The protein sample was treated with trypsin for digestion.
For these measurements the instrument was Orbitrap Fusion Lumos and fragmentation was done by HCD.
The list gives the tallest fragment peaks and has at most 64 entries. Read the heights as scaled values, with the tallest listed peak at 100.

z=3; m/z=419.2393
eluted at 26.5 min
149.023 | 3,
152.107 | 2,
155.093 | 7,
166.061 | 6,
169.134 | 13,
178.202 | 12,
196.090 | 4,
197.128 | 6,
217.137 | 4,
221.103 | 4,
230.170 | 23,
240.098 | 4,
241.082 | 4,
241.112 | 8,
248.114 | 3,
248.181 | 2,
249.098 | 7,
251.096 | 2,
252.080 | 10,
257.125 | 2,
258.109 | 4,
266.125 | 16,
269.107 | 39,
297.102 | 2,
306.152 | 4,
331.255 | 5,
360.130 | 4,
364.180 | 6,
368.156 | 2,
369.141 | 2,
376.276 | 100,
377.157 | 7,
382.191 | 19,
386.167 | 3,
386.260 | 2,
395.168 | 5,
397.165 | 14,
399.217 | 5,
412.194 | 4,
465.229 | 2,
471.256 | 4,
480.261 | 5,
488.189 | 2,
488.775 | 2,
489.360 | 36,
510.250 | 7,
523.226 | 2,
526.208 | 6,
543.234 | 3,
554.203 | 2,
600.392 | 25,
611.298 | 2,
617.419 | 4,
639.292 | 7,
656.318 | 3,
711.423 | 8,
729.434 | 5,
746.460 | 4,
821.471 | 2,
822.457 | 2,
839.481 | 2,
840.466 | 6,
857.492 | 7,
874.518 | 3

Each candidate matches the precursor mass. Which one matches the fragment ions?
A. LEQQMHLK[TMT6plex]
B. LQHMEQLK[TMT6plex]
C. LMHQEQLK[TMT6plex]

Option C: LMHQEQLK[TMT6plex]. Matched b and y ions per candidate: 2 for A, 6 for B and 8 for C.

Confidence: confident
Explained peaks:
217.137,a2
230.170,intact tag
240.098,internal-QE-H2O
241.112,internal-MH-CO
258.109,internal-QE
266.125,internal-HQ
269.107,internal-MH
364.180,b3-H2O
368.156,internal-QEQ-H2O
376.276,y1
377.157,internal-HQE-H2O
382.191,b3
386.167,internal-QEQ
395.168,internal-HQE
397.165,internal-MHQ
489.360,y2
510.250,b4
523.226,internal-HQEQ
526.208,internal-MHQE
600.392,y3-NH3
611.298,a5
617.419,y3
639.292,b5
729.434,y4-NH3
746.460,y4
857.492,y5-NH3
874.518,y5